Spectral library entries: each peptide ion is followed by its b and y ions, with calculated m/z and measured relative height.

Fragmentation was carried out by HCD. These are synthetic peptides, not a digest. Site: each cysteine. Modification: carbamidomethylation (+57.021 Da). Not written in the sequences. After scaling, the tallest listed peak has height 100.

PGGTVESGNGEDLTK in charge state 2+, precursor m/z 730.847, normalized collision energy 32
• 147.113 [47] <y1>
• 155.081 [41] <b2>
• 212.103 [65] <b3>
• 248.160 [41] <y2>
• 313.151 [76] <b4>
• 361.245 [29] <y3>
• 412.219 [24] <b5>
• 476.271 [29] <y4>
• 541.262 [29] <b6>
• 662.336 [35] <y6>
• 833.400 [35] <y8>
• 920.432 [100] <y9>
• 1049.475 [82] <y10>
• 1100.449 [24] <b12>
• 1148.543 [29] <y11>
• 1363.634 [35] <y14>

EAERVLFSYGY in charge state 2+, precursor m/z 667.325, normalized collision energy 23
• 182.081 [43] <y1>
• 201.087 [2] <b2>
• 239.103 [100] <y2>
• 402.166 [39] <y3>
• 423.229 [2] <b7 2+>
• 466.745 [7] <b8 2+>
• 486.231 [4] <b4>
• 489.198 [33] <y4>
• 548.277 [6] <b9 2+>
• 567.285 [3] <y9 2+>
• 576.788 [23] <b10 2+>
• 585.299 [9] <b5>
• 636.266 [27] <y5>
• 698.383 [46] <b6>
• 749.350 [5] <y6>
• 845.452 [50] <b7>
• 932.484 [39] <b8>
• 1004.520 [2] <y8>
• 1095.547 [52] <b9>
• 1133.563 [2] <y9>
• 1152.568 [25] <b10>

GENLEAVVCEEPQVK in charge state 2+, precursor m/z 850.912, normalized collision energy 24
• 147.113 [8] <y1>
• 187.071 [6] <b2>
• 246.181 [4] <y2>
• 301.114 [28] <b3>
• 374.240 [1] <y3>
• 414.198 [15] <b4>
• 471.293 [59] <y4>
• 543.241 [15] <b5>
• 600.335 [13] <y5>
• 614.278 [20] <b6>
• 700.858 [2] <y12 2+>
• 713.346 [31] <b7>
• 729.378 [14] <y6>
• 757.880 [1] <y13 2+>
• 812.415 [15] <b8>
• 889.408 [69] <y7>
• 972.445 [3] <b9>
• 988.477 [100] <y8>
• 1087.545 [54] <y9>
• 1101.488 [3] <b10>
• 1158.582 [68] <y10>
• 1230.531 [9] <b11>
• 1287.625 [44] <y11>
• 1400.709 [5] <y12>
• 1455.642 [2] <b13>
• 1554.710 [4] <b14>

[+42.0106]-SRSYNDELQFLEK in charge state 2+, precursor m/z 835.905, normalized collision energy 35
• 147.113 [42] <y1>
• 276.155 [34] <y2>
• 286.151 [13] <b2>
• 373.183 [5] <b3>
• 383.162 [7] <b6 2+>
• 389.239 [28] <y3>
• 447.683 [14] <b7 2+>
• 504.225 [10] <b8 2+>
• 536.308 [21] <y4>
• 568.254 [2] <b9 2+>
• 641.789 [6] <b10 2+>
• 650.289 [13] <b5>
• 664.366 [5] <y5>
• 693.333 [5] <y11 2+>
• 765.316 [66] <b6>
• 777.451 [3] <y6>
• 894.359 [100] <b7>
• 906.493 [3] <y7>
• 1007.443 [44] <b8>
• 1021.520 [1] <y8>
• 1135.501 [66] <b9>
• 1282.570 [28] <b10>
• 1385.658 [1] <y11>
• 1395.654 [9] <b11>
• 1524.697 [7] <b12>

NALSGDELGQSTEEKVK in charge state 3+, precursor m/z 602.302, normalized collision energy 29
• 147.113 [11] <y1>
• 186.087 [30] <b2>
• 246.181 [6] <y2>
• 299.171 [22] <b3>
• 374.276 [3] <y3>
• 386.203 [3] <b4>
• 503.319 [3] <y4>
• 559.806 [6] <y10 2+>
• 624.328 [6] <y11 2+>
• 632.361 [4] <y5>
• 681.841 [7] <y12 2+>
• 687.294 [3] <b7>
• 710.352 [29] <y13 2+>
• 733.409 [6] <y6>
• 753.868 [100] <y14 2+>
• 800.378 [2] <b8>
• 810.410 [77] <y15 2+>
• 820.441 [17] <y7>
• 845.928 [8] <y16 2+>
• 857.400 [1] <b9>
• 948.500 [5] <y8>
• 1005.521 [33] <y9>
• 1118.605 [8] <y10>
• 1247.648 [1] <y11>
• 1419.696 [2] <y13>

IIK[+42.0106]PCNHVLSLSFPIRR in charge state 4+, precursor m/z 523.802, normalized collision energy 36
• 175.119 [20] <y1>
• 227.175 [28] <b2>
• 271.182 [4] <y4 2+>
• 397.281 [11] <b3>
• 442.266 [5] <y11 3+>
• 444.774 [4] <y7 2+>
• 488.290 [13] <y8 2+>
• 533.624 [21] <y13 3+>
• 541.357 [13] <y4>
• 544.832 [33] <y9 2+>
• 565.975 [100] <y14 3+>
• 594.367 [22] <y10 2+>
• 622.677 [29] <y15 3+>
• 662.896 [28] <y11 2+>
• 719.917 [45] <y12 2+>
• 775.457 [4] <y6>
• 799.933 [43] <y13 2+>
• 848.459 [89] <y14 2+>
• 933.512 [5] <y15 2+>

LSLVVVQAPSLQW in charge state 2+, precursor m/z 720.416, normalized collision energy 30
• 201.123 [17] <b2>
• 205.097 [67] <y1>
• 314.207 [28] <b3>
• 333.156 [40] <y2>
• 413.276 [53] <b4>
• 446.240 [6] <y3>
• 512.344 [51] <b5>
• 611.413 [20] <b6>
• 630.325 [100] <y5>
• 701.362 [55] <y6>
• 739.471 [13] <b7>
• 810.508 [33] <b8>
• 829.420 [8] <y7>
• 928.489 [8] <y8>
• 994.593 [4] <b10>
• 1107.677 [2] <b11>
• 1235.736 [3] <b12>

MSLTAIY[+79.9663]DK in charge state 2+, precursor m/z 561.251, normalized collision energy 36
• 147.113 [34] <y1>
• 219.080 [37] <b2>
• 262.140 [18] <y2>
• 332.164 [3] <b3>
• 433.212 [2] <b4>
• 505.169 [100] <y3>
• 618.253 [66] <y4>
• 689.291 [70] <y5>
• 790.338 [74] <y6>
• 860.362 [3] <b7>
• 903.422 [17] <y7>
• 990.454 [23] <y8>